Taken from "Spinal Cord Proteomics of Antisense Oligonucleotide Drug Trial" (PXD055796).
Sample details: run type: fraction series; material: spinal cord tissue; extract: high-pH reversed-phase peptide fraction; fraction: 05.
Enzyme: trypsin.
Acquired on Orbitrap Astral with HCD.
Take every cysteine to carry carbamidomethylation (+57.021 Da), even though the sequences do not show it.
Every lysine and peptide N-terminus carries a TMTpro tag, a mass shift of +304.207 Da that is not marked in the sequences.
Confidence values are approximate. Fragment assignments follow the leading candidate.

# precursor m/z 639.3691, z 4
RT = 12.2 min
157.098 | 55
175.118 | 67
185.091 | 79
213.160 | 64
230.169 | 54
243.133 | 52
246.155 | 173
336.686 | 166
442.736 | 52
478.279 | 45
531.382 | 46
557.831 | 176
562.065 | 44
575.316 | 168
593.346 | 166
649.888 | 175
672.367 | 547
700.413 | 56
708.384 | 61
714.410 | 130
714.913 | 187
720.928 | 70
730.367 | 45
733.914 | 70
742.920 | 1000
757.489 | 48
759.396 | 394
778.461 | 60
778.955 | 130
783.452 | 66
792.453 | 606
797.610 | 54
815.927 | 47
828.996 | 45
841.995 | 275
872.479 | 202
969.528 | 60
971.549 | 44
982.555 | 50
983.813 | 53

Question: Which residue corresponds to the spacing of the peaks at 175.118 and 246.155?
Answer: The distance between the peaks is 71.037, which fits the residue mass of alanine (A), 71.037.

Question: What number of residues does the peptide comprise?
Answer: Residue count: 21.

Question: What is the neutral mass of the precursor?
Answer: 2553.447 Da, found by subtracting 1.00728 from the m/z and multiplying the difference by 4.

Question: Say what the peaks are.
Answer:
y1 +R: 175.118
y2 +A: 246.155
y5 +SLE: 575.316
y6 +P: 672.367
y6^2: 336.686
y7 +S: 759.396
y8 +L: 872.479
y9 +V: 971.549
b2 +LL: 531.382
b7^2: 557.831
b8^2 +A: 593.346
b9^2 +L: 649.888
b10^2 +E: 714.410
b11^2 +G: 742.920
b12^2 +V: 792.453
b13^2 +V: 841.995
b4-17: 757.489
b11-18^2: 733.914
b12-18^2: 783.452
int. GV: 157.098
int. SP: 185.091
int. VL: 213.160
int. LE: 243.133
b10^2 M+1: 714.913

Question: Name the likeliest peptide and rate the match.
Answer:
- LLSRPQDALEGVVLSPSLEAR [0.99]

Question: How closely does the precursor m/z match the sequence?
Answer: The theoretical m/z is 639.3685, which gives an error of +0.9 ppm.

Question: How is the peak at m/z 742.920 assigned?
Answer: At m/z 742.920 the ion is b11^2, which denotes the first 11 residues (LLSRPQDALEG), charge 2+.

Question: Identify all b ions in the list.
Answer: b2, b7, b8, b9, b10, b11, b12 and b13.

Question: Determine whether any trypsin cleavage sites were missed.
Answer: Zero.